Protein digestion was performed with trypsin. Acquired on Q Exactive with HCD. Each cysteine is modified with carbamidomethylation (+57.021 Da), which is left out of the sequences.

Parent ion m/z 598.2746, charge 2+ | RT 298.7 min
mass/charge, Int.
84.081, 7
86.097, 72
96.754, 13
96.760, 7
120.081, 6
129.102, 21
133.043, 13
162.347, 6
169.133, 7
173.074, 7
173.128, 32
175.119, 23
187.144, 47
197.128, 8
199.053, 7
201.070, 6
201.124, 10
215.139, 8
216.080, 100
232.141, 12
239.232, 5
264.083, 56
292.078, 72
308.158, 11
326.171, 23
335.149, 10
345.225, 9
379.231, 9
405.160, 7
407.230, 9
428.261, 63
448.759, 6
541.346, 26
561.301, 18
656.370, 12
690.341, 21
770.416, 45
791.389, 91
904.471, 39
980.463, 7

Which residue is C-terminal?
The residue is arginine (R).

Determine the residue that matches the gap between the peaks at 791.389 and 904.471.
Gap: 113.082 | Match: leucine or isoleucine (L/I) | Residue mass: 113.084

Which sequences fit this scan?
{"CMITESEGIR": "99%"}

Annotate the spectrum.
Imm-L/I: 86.097
a1: 133.043
y1: 175.119
internal IT-28: 187.144
internal IT-18: 197.128
internal IT: 215.139
a2: 264.083
b2: 292.078
y3: 345.225
b3: 405.160
y5: 561.301
y6: 690.341
y7: 791.389
y8: 904.471

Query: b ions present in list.
b2 and b3.

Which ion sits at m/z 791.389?
The peak at m/z 791.389 is y7: the last 7 residues (TESEGIR), charge 1+.